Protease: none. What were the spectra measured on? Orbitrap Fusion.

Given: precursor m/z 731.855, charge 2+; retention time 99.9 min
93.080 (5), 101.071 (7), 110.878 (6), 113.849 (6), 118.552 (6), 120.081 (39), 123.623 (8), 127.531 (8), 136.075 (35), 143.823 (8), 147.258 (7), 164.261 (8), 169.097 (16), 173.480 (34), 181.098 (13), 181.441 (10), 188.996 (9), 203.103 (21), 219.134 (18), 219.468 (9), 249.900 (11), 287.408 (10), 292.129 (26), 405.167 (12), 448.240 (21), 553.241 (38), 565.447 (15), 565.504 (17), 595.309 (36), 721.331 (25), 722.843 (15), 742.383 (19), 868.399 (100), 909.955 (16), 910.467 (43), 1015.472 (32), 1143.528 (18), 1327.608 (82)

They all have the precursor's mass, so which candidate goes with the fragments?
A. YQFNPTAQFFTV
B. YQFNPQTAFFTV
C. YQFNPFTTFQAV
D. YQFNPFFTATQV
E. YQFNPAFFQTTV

E. For the b and y ions, the match counts are 4 for A, 4 for B, 3 for C, 3 for D and 11 for E.

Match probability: 99%
Peak assignments: 101.071: imm Q, 120.081: imm F, 136.075: imm Y, 169.097: internal PA, 203.103: internal TT, 219.134: y2, 292.129: b2, 448.240: y4, 553.241: b4, 595.309: y5, 721.331: b6, 722.843: p-H2O^2, 742.383: y6, 868.399: b7, 910.467: y8, 1015.472: b8, 1143.528: b9, 1327.608: b11-H2O